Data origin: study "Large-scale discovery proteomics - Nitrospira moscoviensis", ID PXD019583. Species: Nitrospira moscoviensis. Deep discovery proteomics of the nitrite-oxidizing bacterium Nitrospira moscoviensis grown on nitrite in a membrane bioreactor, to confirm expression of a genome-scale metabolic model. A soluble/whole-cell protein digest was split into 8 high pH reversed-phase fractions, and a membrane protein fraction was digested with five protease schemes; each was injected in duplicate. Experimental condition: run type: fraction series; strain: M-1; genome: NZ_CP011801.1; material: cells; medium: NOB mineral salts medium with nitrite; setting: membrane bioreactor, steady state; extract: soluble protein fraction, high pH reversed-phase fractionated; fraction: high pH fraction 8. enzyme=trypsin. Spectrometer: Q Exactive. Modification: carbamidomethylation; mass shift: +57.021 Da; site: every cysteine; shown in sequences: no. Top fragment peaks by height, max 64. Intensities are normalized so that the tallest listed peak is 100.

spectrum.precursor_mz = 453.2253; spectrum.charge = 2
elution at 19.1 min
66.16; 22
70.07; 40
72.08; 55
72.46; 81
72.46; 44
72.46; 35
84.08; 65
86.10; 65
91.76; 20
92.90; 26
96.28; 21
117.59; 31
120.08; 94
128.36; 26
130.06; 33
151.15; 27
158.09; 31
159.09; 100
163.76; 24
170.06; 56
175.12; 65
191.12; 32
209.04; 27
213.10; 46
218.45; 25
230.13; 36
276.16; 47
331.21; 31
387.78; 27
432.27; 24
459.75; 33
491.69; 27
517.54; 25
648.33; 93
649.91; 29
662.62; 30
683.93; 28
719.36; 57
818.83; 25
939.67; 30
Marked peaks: 175.12 -> y1 +R; 276.16 -> y2 +T; 648.33 -> y6; 719.36 -> y7 +A; 158.09 -> y1-NH3; 230.13 -> a2; 159.09 -> imm W
Putative IDs:
- WAATAETR: 0.98
Theoretical neutral mass: 904.4403 Da
Mass error: -4.7 ppm
Matched intensity: 26%
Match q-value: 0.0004
Precursor neutral mass: 904.436 Da
Order not shown by the fragments: A3-E6